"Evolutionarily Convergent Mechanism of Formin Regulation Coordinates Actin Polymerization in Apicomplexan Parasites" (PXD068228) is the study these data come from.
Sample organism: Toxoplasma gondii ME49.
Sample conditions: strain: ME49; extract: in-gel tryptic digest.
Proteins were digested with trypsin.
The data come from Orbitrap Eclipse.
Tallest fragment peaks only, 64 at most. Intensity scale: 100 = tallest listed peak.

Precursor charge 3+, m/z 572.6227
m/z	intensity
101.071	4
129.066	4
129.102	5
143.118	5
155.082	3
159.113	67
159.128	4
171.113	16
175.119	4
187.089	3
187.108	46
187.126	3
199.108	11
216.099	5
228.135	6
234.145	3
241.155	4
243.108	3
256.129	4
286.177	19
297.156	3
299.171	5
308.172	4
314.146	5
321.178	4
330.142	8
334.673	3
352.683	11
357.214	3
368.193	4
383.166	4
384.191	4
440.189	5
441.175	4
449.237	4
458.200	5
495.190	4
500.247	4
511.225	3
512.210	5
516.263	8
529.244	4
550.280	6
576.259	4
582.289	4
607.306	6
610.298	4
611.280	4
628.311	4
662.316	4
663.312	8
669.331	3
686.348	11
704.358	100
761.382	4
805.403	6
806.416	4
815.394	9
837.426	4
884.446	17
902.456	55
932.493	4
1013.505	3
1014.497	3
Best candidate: SVVAGANSQPTPGTQSSK 99%
PTMs: none
Chemical formula: C70H118N22O28
Error: -1.4 ppm
Backbone bonds with an ion: 12 of 17
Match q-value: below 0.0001
Fragment annotation: 101.07 [imm Q]; 129.07 [internal-AG]; 129.10 [y1-H2O]; 143.12 [internal-VA-CO]; 155.08 [internal-PG]; 159.11 [a2]; 171.11 [internal-VA]; 187.11 [b2]; 199.11 [internal-PT]; 216.10 [internal-SQ]; 228.14 [internal-VAG]; 234.15 [y2]; 243.11 [internal-GAN]; 256.13 [internal-TPG]; 286.18 [b3]; 299.17 [internal-VAGA]; 314.15 [internal-AGAN]; 321.18 [y3]; 330.14 [internal-NSQ]; 352.68 [y7^2]; 357.21 [b4]; 384.19 [internal-PGTQ]; 449.24 [y4]; 550.28 [y5]; 582.29 [b7-NH3]; 607.31 [y6]; 686.35 [b8]; 704.36 [y7]; 805.40 [y8]; 884.45 [y9-H2O]; 902.46 [y9]